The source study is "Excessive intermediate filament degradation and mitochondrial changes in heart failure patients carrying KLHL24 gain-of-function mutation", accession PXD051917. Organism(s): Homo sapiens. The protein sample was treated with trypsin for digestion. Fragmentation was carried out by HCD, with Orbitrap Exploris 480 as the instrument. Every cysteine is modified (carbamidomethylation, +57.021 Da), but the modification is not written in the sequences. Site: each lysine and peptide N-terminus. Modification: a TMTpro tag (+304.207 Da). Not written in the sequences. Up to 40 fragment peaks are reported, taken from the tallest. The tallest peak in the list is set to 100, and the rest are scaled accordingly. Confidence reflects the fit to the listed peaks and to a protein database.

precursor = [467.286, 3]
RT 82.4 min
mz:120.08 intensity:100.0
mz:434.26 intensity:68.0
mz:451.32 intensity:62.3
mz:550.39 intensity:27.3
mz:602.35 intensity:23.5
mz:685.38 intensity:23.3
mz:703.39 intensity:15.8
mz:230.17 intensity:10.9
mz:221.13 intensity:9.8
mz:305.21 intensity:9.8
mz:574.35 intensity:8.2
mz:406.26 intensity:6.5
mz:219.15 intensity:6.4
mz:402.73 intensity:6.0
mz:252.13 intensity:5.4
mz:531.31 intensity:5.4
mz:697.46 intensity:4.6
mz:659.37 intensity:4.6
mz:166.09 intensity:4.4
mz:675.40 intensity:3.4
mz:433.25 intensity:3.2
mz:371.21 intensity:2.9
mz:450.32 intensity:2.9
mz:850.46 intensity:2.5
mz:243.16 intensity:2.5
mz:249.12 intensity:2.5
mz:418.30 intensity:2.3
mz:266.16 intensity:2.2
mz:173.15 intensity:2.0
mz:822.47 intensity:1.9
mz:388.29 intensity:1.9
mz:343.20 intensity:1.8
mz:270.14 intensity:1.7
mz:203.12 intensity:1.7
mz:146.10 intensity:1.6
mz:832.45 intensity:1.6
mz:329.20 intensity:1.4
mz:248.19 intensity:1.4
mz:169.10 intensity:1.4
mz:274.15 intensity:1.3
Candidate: EPATFVK, 99%
Modified residues: only the fixed ones | Formula: C53[13C]14H108N10[15N]4O17 | Theoretical neutral mass: 1398.8368 Da | Intensity explained: 86% | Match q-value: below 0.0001 | From protein: Titin (TTN, Q8WZ42)
Annotation:
mz:120.08 intensity:100.0 label:imm F
mz:434.26 intensity:68.0 label:b1
mz:451.32 intensity:62.3 label:y1
mz:550.39 intensity:27.3 label:y2
mz:602.35 intensity:23.5 label:b3
mz:685.38 intensity:23.3 label:b4-H2O
mz:703.39 intensity:15.8 label:b4
mz:230.17 intensity:10.9 label:unknown
mz:221.13 intensity:9.8 label:int TF-CO
mz:305.21 intensity:9.8 label:cleaved tag
mz:574.35 intensity:8.2 label:a3
mz:406.26 intensity:6.5 label:a1
mz:219.15 intensity:6.4 label:unknown
mz:402.73 intensity:6.0 label:unknown
mz:252.13 intensity:5.4 label:int PAT-H2O
mz:531.31 intensity:5.4 label:b2
mz:697.46 intensity:4.6 label:y3
mz:659.37 intensity:4.6 label:unknown
mz:166.09 intensity:4.4 label:unknown
mz:675.40 intensity:3.4 label:a4
mz:433.25 intensity:3.2 label:unknown
mz:371.21 intensity:2.9 label:unknown
mz:450.32 intensity:2.9 label:unknown
mz:850.46 intensity:2.5 label:b5
mz:243.16 intensity:2.5 label:unknown
mz:249.12 intensity:2.5 label:int TF
mz:418.30 intensity:2.3 label:unknown
mz:266.16 intensity:2.2 label:unknown
mz:173.15 intensity:2.0 label:unknown
mz:822.47 intensity:1.9 label:a5
mz:388.29 intensity:1.9 label:unknown
mz:343.20 intensity:1.8 label:unknown
mz:270.14 intensity:1.7 label:int PAT
mz:203.12 intensity:1.7 label:unknown
mz:146.10 intensity:1.6 label:unknown
mz:832.45 intensity:1.6 label:b5-H2O
mz:329.20 intensity:1.4 label:unknown
mz:248.19 intensity:1.4 label:unknown
mz:169.10 intensity:1.4 label:int PA
mz:274.15 intensity:1.3 label:unknown